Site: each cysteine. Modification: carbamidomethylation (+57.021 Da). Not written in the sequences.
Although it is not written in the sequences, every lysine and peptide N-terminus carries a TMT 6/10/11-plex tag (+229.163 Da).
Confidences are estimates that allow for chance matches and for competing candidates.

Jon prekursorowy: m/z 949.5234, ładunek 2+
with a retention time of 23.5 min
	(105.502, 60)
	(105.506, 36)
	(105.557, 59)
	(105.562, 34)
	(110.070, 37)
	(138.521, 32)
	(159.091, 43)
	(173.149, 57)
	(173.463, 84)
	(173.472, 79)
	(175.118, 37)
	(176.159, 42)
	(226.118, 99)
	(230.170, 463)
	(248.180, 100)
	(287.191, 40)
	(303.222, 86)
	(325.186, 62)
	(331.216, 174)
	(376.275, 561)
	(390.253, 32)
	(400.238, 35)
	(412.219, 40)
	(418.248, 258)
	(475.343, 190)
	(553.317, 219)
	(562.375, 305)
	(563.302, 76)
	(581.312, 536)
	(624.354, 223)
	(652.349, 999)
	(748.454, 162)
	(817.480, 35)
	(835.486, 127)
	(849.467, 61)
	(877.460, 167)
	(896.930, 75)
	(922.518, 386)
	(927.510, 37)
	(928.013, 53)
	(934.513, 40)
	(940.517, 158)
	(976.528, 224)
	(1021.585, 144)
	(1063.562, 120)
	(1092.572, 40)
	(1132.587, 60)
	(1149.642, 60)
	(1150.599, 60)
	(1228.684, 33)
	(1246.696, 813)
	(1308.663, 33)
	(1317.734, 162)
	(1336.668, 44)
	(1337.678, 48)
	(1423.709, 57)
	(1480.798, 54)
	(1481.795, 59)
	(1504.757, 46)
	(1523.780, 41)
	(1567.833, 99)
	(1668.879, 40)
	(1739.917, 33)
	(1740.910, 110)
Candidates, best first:
1) TSYAPQVSSWSVK, 0.99
Modifications: only the fixed ones
Formula: C81[13C]8H138N18[15N]2O25
Monoisotopic mass: 1897.0351 Da
Explained intensity: 86%
Bond coverage: 12 of 12
Residues whose order the peaks leave open: none
Identified fragments:
y1 376.275
y2 475.343
y3 562.375
y4 748.454
y5 835.486
y6 922.518
y7 1021.585
y8 1149.642
y9 1246.696
y10 1317.734
y11 1480.798
y12 1567.833
b1 331.216
b2 418.248
b3 581.312
b4 652.349
b6 877.460
b7 976.528
b8 1063.562
b9 1150.599
b10 1336.668
b11 1423.709
y5-H2O 817.480
y9-H2O 1228.684
b2-H2O 400.238
b3-H2O 563.302
b9-H2O 1132.587
b12-H2O 1504.757
a1 303.222
a2 390.253
a3 553.317
a4 624.354
a6 849.467
p-H2O^2 940.517
PQ internal 226.118
PQV internal 325.186
PQVS internal 412.219
imm. W 159.091
whole tag 230.170
b10+i 1337.678
y11+i 1481.795

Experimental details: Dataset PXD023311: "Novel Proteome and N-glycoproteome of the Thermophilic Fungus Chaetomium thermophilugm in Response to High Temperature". The material is from Thermochaetoides thermophila. The sample: strain: CGMCC 3.17990; material: mycelium; medium: CCM medium; time: 3 days growth; temperature: 30, 50 and 55 °C mixed in one TMT set; fraction: 4. Digested with trypsin. Instrument used: Q Exactive Plus. Fragmentation used: HCD.